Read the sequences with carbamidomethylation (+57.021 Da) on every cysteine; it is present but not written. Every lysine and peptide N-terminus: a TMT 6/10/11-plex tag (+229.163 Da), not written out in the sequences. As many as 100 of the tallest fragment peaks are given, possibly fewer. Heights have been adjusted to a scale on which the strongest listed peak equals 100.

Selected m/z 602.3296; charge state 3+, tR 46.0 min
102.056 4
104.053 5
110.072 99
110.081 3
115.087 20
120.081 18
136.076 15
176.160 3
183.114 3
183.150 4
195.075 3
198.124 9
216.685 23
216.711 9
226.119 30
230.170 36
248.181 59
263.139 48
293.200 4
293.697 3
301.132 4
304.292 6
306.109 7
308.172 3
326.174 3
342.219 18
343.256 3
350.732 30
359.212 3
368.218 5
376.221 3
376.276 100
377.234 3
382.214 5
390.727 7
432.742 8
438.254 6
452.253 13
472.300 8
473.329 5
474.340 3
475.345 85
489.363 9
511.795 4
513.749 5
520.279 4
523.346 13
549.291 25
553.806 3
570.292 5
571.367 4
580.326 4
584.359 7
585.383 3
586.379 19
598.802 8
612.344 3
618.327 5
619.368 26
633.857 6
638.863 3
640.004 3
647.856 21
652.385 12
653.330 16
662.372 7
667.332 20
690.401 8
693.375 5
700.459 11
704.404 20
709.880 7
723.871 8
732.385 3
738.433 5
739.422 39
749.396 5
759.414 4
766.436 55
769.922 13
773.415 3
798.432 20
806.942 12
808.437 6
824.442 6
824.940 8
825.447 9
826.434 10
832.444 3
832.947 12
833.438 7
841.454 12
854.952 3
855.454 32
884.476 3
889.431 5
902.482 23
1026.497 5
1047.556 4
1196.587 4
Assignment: EIFFHYSEFK
Conf.: firm, 99%
Modifications: only the fixed ones; Elemental formula: C83[13C]8H127N15[15N]2O21; Bond coverage: 9 of 9; Measured neutral mass: 1803.967 Da; Order taken from the database: none
Labelled peaks: y1 = 376.276, y2 = 523.346, y3 = 652.385, y4 = 739.422, y5 = 902.482, y6++ = 520.279, y8++ = 667.332, y9++ = 723.871, b1 = 359.212, b2 = 472.300, b3 = 619.368, b4 = 766.436, b5++ = 452.253, y5-H2O = 884.476, immonium E = 102.056, immonium H = 110.072, immonium F = 120.081, immonium Y = 136.076, whole tag = 230.170

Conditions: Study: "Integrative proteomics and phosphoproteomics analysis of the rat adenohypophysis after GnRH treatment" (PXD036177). This sample is of Rattus norvegicus origin. Conditions of this sample: material: adenohypophysis; multiplexed conditions: negative control and GnRH (gonadorelin) treated. The peptides come from proteins digested with trypsin. Instrument used: Q Exactive HF. Fragmentation used: HCD.